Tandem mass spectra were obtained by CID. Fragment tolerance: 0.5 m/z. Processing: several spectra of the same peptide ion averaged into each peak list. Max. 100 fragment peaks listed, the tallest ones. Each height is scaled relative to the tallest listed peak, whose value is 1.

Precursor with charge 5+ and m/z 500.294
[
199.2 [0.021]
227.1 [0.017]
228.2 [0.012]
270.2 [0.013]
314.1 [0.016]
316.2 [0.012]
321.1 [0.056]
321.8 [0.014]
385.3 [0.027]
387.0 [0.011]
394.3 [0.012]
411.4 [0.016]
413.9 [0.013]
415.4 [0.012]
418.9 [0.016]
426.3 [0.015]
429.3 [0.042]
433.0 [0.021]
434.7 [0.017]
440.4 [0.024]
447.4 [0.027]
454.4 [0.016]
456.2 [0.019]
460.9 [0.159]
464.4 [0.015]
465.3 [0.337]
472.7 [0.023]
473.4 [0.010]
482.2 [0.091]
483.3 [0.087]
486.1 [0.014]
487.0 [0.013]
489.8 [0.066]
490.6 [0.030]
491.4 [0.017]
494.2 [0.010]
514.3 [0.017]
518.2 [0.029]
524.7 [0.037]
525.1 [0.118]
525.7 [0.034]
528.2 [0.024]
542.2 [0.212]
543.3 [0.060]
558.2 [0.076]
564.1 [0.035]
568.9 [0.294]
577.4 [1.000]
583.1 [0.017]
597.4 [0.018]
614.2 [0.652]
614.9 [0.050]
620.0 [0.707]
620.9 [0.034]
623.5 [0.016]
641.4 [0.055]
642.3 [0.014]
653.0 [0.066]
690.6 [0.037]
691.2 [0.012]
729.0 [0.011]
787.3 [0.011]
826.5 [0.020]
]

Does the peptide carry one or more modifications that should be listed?
Negative.

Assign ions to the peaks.
ion	m/z
a2	199.2
b4	429.3
y13(3+)	525.1
b5 or b11(2+)	542.2
y15(3+)	577.4
y16(3+)	620.0
b6	641.4
b6 iso1	642.3

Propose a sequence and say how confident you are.
IISDIVQGVASLHYLRPPLIHR
Certainty: 99%
Close rivals: n/a

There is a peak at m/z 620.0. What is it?
At m/z 620.0: y16(3+), corresponding to the last 16 residues (QGVASLHYLRPPLIHR), charge 3+.